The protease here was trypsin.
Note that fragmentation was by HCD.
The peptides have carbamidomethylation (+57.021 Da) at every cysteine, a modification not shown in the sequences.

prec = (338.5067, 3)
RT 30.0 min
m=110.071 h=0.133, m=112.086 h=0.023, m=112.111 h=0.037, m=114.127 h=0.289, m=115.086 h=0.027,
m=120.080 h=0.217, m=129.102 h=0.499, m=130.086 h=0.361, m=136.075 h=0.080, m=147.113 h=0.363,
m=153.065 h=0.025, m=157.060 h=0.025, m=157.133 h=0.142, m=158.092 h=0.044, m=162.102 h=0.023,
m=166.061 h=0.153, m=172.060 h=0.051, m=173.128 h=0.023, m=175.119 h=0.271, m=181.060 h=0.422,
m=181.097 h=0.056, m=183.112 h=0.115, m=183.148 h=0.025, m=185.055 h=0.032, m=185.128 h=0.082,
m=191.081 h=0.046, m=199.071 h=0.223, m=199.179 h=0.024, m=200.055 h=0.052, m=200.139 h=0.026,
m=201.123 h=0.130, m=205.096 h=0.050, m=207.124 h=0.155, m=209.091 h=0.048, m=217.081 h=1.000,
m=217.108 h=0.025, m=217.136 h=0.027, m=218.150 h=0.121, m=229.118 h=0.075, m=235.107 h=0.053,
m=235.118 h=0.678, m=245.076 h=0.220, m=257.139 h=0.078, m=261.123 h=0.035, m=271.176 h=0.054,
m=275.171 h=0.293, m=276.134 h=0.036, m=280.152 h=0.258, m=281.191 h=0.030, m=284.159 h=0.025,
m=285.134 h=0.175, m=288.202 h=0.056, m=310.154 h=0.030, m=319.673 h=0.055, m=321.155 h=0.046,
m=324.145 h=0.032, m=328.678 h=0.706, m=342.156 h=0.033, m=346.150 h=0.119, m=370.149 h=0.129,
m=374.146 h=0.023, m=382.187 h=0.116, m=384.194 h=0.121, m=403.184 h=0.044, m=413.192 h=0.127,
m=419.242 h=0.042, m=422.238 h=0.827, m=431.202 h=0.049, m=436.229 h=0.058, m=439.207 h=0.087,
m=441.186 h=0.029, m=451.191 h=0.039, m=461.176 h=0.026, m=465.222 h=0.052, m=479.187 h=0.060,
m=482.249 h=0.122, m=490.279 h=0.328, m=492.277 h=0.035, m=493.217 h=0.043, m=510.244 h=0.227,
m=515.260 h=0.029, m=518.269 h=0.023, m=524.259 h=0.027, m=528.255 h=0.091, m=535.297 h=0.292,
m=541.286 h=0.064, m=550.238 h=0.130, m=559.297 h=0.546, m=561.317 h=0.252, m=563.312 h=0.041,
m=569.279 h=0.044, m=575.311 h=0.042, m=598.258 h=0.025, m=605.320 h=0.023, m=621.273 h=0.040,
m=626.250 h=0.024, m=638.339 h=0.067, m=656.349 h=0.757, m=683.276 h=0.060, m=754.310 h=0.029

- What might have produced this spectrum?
  1. LDEPHFGAK | 0.99

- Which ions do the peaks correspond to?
  immonium H 110.071
immonium F 120.080
y1-H2O 129.102
y1-NH3 130.086
y1 147.113
y2-H2O 200.139
a2 201.123
y2 218.150
b2 229.118
y3 275.171
int. FGA 276.134
y5++ 280.152
y6++ 328.678
int. HFG 342.156
int. PHF 382.187
y7-H2O++ 384.194
int. HFGA 413.192
y4 422.238
int. PHFG 439.207
int. DEPH 479.187
int. PHFGA 510.244
y5 559.297
y6 656.349

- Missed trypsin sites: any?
  None.

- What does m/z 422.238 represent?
  m/z 422.238 is y4: the last 4 residues (FGAK), charge 1+.